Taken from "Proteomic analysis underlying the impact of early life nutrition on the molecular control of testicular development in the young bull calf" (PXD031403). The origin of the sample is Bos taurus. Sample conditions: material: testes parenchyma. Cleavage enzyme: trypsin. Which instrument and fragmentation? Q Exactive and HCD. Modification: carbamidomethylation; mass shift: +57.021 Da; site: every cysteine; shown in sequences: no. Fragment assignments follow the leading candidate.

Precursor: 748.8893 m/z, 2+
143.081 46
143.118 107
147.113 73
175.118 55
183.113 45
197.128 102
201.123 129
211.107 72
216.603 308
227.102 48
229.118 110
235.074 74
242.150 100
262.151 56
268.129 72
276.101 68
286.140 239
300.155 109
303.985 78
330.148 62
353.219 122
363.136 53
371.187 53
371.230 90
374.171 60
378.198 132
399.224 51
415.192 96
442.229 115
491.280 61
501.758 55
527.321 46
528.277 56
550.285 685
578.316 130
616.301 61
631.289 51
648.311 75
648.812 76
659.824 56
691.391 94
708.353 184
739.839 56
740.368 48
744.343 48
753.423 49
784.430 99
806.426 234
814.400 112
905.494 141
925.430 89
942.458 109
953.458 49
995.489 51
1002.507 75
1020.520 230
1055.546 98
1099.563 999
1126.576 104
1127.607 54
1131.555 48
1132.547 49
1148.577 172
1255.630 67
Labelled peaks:
143.081  b(2)
242.150  b(3)
371.187  b(4)
415.192  y(4)
442.229  b(5)
528.277  y(5)
740.368  precursor-NH3²⁺
814.400  y(8)
925.430  y(9)-NH3
942.458  y(9)
1055.546  y(10)
1126.576  y(11)
1255.630  y(12)
Sequence: AAVEALQSQALHATS 90%
Elemental formula: C63H105N19O23; Calculated monoisotopic mass: 1495.7631 Da; Matched intensity: 15%; Backbone bonds with an ion: 8 of 14; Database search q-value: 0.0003; Protein's organism: Bos taurus; Measured neutral mass: 1495.764 Da; Termini: one end was not made by the enzyme